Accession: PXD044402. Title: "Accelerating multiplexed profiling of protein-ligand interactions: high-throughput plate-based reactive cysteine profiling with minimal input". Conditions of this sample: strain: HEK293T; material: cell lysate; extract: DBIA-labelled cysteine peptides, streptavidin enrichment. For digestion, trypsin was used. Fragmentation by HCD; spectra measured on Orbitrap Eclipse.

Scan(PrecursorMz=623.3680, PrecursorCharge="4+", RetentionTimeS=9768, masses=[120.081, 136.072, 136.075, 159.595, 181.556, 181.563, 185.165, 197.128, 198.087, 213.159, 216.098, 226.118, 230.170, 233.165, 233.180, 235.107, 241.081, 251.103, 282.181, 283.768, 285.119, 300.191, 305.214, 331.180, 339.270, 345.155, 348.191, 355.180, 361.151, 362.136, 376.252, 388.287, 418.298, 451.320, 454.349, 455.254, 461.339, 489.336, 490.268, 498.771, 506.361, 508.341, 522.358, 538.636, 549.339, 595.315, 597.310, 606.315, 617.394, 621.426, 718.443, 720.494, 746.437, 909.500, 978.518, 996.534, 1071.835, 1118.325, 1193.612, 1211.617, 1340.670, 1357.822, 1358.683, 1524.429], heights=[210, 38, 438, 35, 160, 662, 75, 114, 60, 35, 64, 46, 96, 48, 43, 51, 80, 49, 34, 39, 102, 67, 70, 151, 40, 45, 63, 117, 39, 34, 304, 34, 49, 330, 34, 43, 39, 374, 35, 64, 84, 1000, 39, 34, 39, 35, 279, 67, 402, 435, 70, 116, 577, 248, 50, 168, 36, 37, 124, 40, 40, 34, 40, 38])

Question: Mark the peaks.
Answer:
508.341  y2
746.437  b4
136.075  immonium Y
621.426  y3
617.394  b3
489.336  b2
451.320  y1
376.252  b1
909.500  b5
120.081  immonium F
996.534  b6
1193.612  b8-H2O
720.494  y4
185.165  int. IV-CO
718.443  a4
305.214  whole tag
300.191  int. IVS
216.098  int. SQ
348.191  int. SFI
198.087  int. SQ-H2O
235.107  int. SF
978.518  b6-H2O
251.103  int. YS
1211.617  b8
1358.683  b9
1340.670  b9-H2O
461.339  a2
213.159  int. IV
282.181  int. IVS-H2O

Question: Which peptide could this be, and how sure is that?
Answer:
* (+304.21)-ALQEYSQSFIVSLVLGK(+304.21) (99%)